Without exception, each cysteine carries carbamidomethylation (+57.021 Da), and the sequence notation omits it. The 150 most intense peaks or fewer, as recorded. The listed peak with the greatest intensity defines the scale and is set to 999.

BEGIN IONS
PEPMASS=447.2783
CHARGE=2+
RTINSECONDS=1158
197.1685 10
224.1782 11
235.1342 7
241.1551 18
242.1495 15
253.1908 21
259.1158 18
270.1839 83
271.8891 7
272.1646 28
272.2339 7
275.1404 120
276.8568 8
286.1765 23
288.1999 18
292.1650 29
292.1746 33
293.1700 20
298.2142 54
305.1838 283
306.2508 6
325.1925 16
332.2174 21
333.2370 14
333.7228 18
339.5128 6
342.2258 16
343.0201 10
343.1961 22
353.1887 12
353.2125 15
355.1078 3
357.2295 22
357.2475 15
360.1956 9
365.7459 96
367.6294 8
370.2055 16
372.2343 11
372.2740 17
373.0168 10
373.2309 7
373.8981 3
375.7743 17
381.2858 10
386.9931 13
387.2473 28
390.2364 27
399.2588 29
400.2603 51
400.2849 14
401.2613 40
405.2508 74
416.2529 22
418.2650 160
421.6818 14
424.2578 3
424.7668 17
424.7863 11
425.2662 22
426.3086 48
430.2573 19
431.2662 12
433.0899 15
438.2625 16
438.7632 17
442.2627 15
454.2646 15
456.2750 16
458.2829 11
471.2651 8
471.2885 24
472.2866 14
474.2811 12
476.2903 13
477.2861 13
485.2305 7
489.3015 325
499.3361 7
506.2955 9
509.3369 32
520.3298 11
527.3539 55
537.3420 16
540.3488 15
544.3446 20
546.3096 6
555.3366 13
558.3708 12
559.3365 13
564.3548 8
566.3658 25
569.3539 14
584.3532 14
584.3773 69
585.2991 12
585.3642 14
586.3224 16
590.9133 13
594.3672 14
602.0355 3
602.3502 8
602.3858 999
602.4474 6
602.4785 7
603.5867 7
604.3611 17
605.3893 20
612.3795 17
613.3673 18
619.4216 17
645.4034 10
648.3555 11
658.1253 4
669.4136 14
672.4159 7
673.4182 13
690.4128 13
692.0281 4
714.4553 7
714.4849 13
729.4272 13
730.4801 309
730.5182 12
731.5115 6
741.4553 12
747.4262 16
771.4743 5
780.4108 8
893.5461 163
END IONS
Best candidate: YKLALTGK
Reliability: secure, 99%
Modified residues: none
Formula: C42H72N10O11
Precursor error: +4.3 ppm
Explained intensity: 67%
Backbone bonds with an ion: 7 of 7
Protein match: TonB-dependent receptor (CCNA_00338, A0A0H3C5N1)
Neutral mass: 892.542 Da
Ions assigned: y3 +TGK = 305.1838, y4 +L = 418.2650, y5 +A = 489.3015, y6 +L = 602.3858, y7 +K = 730.4801, y7^2+ = 365.7459, b2 +YK = 292.1650, b3 +L = 405.2508, b4 +A = 476.2903, b6 +LT = 690.4128, b7 +G = 747.4262, y4-H2O = 400.2603, y5-H2O = 471.2885, y6-H2O = 584.3773, y6-NH3 = 585.3642, y7-NH3^2+ = 357.2295, b2-NH3 = 275.1404, b4-H2O = 458.2829, b6-H2O = 672.4159, b7-H2O = 729.4272, precursor-H2O^2+ = 438.2625, precursor-NH3^2+ = 438.7632, precursor = 893.5461, internal ALT = 286.1765, internal LAL = 298.2142, internal ALTG = 343.1961, internal LALT = 399.2588, internal KLAL = 426.3086

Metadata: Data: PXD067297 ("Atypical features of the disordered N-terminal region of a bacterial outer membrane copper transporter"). Sampled organism(s): Caulobacter vibrioides NA1000. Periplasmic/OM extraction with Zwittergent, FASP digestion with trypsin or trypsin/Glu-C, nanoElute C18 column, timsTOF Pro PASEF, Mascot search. Sample details: strain: NA1000; medium: PYE. Peptides were generated by digestion with trypsin. Mass spectrometer: timsTOF Pro.